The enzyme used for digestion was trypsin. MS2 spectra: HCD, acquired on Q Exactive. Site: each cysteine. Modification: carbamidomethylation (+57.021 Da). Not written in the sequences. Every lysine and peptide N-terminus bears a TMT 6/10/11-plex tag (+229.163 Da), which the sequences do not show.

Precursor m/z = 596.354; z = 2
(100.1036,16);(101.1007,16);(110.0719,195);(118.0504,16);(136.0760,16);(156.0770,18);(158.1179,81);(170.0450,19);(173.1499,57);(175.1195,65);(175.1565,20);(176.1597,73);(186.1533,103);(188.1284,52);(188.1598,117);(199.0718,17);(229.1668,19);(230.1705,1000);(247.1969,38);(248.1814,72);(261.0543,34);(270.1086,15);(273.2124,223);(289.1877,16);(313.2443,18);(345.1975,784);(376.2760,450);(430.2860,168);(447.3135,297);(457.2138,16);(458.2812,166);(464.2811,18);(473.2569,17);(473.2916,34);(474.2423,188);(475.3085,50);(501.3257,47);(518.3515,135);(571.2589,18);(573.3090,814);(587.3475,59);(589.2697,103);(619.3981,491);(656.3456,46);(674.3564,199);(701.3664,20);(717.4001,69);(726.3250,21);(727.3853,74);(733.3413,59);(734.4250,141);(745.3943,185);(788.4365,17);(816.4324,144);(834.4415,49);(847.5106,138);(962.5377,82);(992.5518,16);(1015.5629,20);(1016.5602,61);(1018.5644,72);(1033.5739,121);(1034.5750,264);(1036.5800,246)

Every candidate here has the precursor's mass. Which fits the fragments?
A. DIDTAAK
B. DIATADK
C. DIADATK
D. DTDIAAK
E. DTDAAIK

A, that is, DIDTAAK. Matches (b and y ions) = 12 for A, 6 for B, 6 for C, 8 for D and 4 for E.

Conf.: secure, 99%
Marked peaks:
| m/z | ion |
|---|---|
| 230.1705 | whole tag |
| 345.1975 | b1 |
| 376.2760 | y1 |
| 430.2860 | a2 |
| 447.3135 | y2 |
| 458.2812 | b2 |
| 501.3257 | y3-NH3 |
| 518.3515 | y3 |
| 573.3090 | b3 |
| 587.3475 | precursor-H2O++ |
| 619.3981 | y4 |
| 656.3456 | b4-H2O |
| 674.3564 | b4 |
| 717.4001 | y5-NH3 |
| 727.3853 | b5-H2O |
| 734.4250 | y5 |
| 745.3943 | b5 |
| 788.4365 | a6 |
| 816.4324 | b6 |
| 847.5106 | y6 |